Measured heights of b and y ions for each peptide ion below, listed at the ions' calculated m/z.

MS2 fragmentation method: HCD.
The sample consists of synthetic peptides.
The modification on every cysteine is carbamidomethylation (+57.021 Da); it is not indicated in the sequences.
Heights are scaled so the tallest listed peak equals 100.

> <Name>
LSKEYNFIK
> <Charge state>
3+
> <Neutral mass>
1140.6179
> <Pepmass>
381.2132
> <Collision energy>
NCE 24
|MZ|rel. int. (%)|ion|
|---|---|---|
|514.774|100|y8++|
|813.414|26|y6|
|147.113|16|y1|
|471.258|16|y7++|
|407.265|9|y3|
|684.372|9|y5|
|260.197|7|y2|
|521.308|6|y4|
|882.436|3|b7|
|201.123|2|b2|
|204.136|1|y3++|
|458.261|1|b4|
|621.324|1|b5|
|735.367|1|b6|

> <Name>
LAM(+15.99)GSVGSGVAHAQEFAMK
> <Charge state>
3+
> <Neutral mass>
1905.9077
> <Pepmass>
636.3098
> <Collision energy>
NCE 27
|MZ|rel. int. (%)|ion|
|---|---|---|
|788.383|100|y16++|
|666.822|56|y13++|
|861.901|47|y17++|
|716.356|35|y14++|
|185.128|23|b2|
|759.872|21|y15++|
|897.419|14|y18++|
|332.164|13|b3|
|824.397|12|y7|
|638.311|10|y12++|
|1032.493|9|y9|
|147.113|8|y1|
|779.870|8|b16++|
|961.456|8|y8|
|481.232|7|y8++|
|706.335|7|b15++|
|278.153|6|y2|
|594.795|6|y11++|
|496.259|5|y4|
|516.750|5|y9++|
|753.360|5|y6|
|349.190|3|y3|
|476.217|3|b5|
|1188.583|3|y11|
|1332.636|3|y13|
|389.185|2|b4|
|625.301|2|y5|
|815.388|2|b17++|
|1275.615|2|y12|
|542.266|1|b12++|
|566.284|1|y10++|
|776.361|1|b9|
|875.429|1|b10|

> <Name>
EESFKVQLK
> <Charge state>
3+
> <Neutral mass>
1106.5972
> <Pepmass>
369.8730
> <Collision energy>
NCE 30
|MZ|rel. int. (%)|ion|
|---|---|---|
|487.324|100|y4|
|615.419|94|y5|
|147.113|53|y1|
|425.263|50|y7++|
|260.197|43|y2|
|381.747|41|y6++|
|308.213|33|y5++|
|388.255|28|y3|
|762.487|6|y6|
|489.785|3|y8++|
|244.166|2|y4++|
|259.092|2|b2|

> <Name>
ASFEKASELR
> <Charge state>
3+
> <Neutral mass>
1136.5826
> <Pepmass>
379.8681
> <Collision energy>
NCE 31
|MZ|rel. int. (%)|ion|
|---|---|---|
|575.315|100|y5|
|703.410|55|y6|
|288.203|41|y2|
|504.278|40|y4|
|832.452|32|y7|
|175.119|18|y1|
|352.208|17|y6++|
|533.780|12|y9++|
|159.076|11|b2|
|417.246|8|y3|
|490.264|8|y8++|
|416.730|5|y7++|
|563.282|3|b5|

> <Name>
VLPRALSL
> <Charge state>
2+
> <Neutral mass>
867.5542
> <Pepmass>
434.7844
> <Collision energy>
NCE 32
|MZ|rel. int. (%)|ion|
|---|---|---|
|656.409|100|y6|
|132.102|8|y1|
|213.160|8|b2|
|219.134|7|y2|
|328.708|5|y6++|
|769.493|4|y7|
|559.356|2|y5|
|650.435|2|b6|
|737.467|2|b7|
|537.351|1|b5|

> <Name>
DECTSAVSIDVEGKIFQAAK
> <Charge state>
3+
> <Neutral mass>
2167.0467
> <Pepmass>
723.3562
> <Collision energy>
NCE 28
|MZ|rel. int. (%)|ion|
|---|---|---|
|831.957|100|y16++|
|882.481|77|y17++|
|703.388|52|y13++|
|245.077|48|b2|
|962.496|48|y18++|
|752.922|45|y14++|
|788.441|45|y15++|
|405.107|23|b3|
|147.113|16|y1|
|603.330|13|y11++|
|862.515|10|y8|
|991.557|10|y9|
|218.150|6|y2|
|545.816|6|y10++|
|659.872|6|y12++|
|677.398|6|y6|
|1205.652|6|y11|
|289.187|3|y3|
|506.155|3|b4|
|1405.769|3|y13|

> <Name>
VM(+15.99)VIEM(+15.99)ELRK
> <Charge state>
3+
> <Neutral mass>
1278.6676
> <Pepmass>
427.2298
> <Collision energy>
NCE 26
|MZ|rel. int. (%)|ion|
|---|---|---|
|517.289|100|y8++|
|590.807|64|y9++|
|467.755|33|y7++|
|247.111|30|b2|
|821.419|28|y6|
|411.213|13|y6++|
|934.503|13|y7|
|692.376|10|y5|
|416.298|9|y3|
|545.341|8|y4|
|346.180|6|b3|
|346.692|6|y5++|
|303.214|5|y2|
|459.264|4|b4|
|147.113|3|y1|
|588.306|3|b5|

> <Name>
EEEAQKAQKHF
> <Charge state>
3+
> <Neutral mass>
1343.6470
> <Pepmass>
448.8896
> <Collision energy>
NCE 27
|MZ|rel. int. (%)|ion|
|---|---|---|
|543.788|100|y9++|
|479.267|93|y8++|
|379.719|24|y6++|
|303.145|23|y2|
|443.748|22|y7++|
|166.086|19|y1|
|630.336|16|y5|
|590.291|14|b10++|
|608.309|13|y10++|
|758.431|10|y6|
|559.299|8|y4|
|315.672|7|y5++|
|259.092|6|b2|
|886.489|3|y7|